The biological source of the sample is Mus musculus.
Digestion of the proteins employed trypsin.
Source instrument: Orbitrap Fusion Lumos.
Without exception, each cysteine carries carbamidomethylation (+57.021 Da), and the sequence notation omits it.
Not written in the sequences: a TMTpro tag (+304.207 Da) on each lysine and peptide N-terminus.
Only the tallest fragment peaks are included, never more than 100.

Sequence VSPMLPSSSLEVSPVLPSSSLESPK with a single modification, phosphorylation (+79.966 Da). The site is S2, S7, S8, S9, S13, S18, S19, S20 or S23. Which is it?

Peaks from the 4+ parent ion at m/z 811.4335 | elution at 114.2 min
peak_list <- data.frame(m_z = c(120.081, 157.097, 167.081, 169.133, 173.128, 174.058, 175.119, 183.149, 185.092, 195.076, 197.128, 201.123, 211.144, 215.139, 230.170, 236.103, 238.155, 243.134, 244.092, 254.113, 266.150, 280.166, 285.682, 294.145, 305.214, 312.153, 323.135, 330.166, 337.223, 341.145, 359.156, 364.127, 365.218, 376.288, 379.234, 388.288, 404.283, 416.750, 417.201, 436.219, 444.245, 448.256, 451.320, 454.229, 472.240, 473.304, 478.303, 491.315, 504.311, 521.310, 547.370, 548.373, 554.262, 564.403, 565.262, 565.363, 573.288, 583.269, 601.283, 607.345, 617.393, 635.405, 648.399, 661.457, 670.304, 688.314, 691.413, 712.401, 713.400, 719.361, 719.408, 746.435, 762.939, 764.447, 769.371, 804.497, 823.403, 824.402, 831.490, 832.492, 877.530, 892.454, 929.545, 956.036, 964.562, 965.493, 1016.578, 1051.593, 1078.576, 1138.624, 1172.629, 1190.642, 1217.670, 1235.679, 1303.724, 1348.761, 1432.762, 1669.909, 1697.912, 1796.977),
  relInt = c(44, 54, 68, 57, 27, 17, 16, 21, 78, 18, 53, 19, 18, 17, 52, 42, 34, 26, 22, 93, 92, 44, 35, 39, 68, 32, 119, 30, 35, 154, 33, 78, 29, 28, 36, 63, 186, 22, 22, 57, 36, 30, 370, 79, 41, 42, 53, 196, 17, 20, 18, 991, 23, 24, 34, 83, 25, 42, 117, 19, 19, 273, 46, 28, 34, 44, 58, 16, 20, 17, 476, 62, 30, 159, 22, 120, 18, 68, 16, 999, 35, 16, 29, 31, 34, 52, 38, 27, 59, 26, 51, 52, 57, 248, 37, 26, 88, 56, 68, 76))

VSPMLPSSSLEVS(ph)PVLPSSSLESPK, with S13 as the site. S13 fits b_9 at 1190.642, b_10 at 1303.724 and b_11 at 1432.762; the alternative, S9, fails to. A modification at S13 accounts for b_9 at 1190.642, b_10 at 1303.724 and b_11 at 1432.762, whereas one at S8 does not. S13 accounts for y_8 at 1138.624, y_9 at 1235.679 and y_10 at 1348.761, which S18 cannot do.

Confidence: almost certain
Peak annotations: 832.492 -> b_5; 548.373 -> y_2; 719.408 -> b_4; 451.320 -> y_1; 635.405 -> y_3; 1235.679 -> y_9; 491.315 -> b_2; 404.283 -> b_1; 764.447 -> y_4; 804.497 -> a_5; 601.283 -> internal-PSSSLE; 1432.762 -> b_11; 364.127 -> internal-VS(ph)P; 185.092 -> internal-SP; 1796.977 -> b_15-H3PO4; 167.081 -> internal-SP-H2O; 305.214 -> whole tag; 1697.912 -> b_14-H3PO4; 746.435 -> y_4-H2O; 691.413 -> a_4; 1217.670 -> y_9-H2O; 169.133 -> internal-PV-CO; 157.097 -> internal-SP-CO; 197.128 -> internal-PV; 1190.642 -> b_9; 1172.629 -> b_9-H2O; 473.304 -> b_2-H2O; 472.240 -> internal-PSSSL; 1016.578 -> b_7; 1303.724 -> b_10; 877.530 -> y_5; 964.562 -> y_6; 359.156 -> internal-PSSS; 312.153 -> internal-SLE-H2O; 330.166 -> internal-SLE; 929.545 -> b_6; 376.288 -> a_1; 173.128 -> internal-SL-CO; 1051.593 -> y_7; 1138.624 -> y_8; 243.134 -> internal-LE; 1348.761 -> y_10; 417.201 -> internal-SSLE; 183.149 -> internal-LP-CO; 201.123 -> internal-SL; 617.393 -> y_3-H2O; 211.144 -> internal-LP; 215.139 -> internal-LE-CO